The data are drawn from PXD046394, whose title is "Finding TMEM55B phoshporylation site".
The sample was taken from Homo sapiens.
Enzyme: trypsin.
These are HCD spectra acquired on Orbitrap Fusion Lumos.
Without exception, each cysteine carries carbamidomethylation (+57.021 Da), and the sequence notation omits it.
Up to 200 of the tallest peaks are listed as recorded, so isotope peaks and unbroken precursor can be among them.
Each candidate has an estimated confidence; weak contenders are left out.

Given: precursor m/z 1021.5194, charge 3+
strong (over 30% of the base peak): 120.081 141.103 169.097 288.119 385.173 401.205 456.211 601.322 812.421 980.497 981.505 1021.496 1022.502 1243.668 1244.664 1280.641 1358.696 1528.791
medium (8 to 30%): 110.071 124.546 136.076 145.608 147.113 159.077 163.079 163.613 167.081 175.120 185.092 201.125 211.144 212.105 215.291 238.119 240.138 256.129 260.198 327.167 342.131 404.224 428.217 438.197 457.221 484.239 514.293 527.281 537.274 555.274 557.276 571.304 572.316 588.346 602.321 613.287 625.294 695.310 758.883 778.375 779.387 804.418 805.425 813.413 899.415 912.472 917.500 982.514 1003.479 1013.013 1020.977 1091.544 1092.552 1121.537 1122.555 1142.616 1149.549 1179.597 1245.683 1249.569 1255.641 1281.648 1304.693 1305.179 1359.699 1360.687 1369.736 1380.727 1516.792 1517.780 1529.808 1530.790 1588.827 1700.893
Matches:
- APSAEVEMTAYVILAHVTAQPAPNPEDLK (0.99)
Modifications: none
Chemical formula: C136H216N34O44S
Share of listed intensity explained: 50%
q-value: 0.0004
From protein: Alpha-2-macroglobulin (A2M, Q7SIH1)
Taxon: Bos taurus
Residues the ladder does not order: A1-P2, E7-V12, L14-A15, H16-V17, A19-Q20, P21-A22, P23-N24, P25-D27
Assignments: 110.071 (imm. H); 136.076 (imm. Y); 141.103 (a2); 147.113 (y1); 159.077 (SA internal); 167.081 (PS-H2O internal); 169.097 (b2); 185.092 (PS internal); 201.125 (VT internal); 212.105 (PN internal); 238.119 (b3-H2O); 256.129 (b3); 260.198 (y2); 288.119 (SAE internal); 327.167 (b4); 342.131 (PED internal); 385.173 (PSAE internal); 428.217 (a5); 438.197 (b5-H2O); 456.211 (b5); 484.239 (PSAEV internal); 527.281 (a6); 537.274 (b6-H2O); 555.274 (b6); 601.322 (y5); 602.321 (y5 13C); 613.287 (PSAEVE internal); 758.883 (y14(2+)); 812.421 (y7); 980.497 (y9); 981.505 (y9 13C); 982.514 (y9 13C2); 1091.544 (y10-NH3); 1092.552 (y10-NH3 13C); 1179.597 (y11); 1249.569 (b12); 1280.641 (y12); 1281.648 (y12 13C); 1516.792 (y14); 1528.791 (b15-H2O); 1700.893 (y16)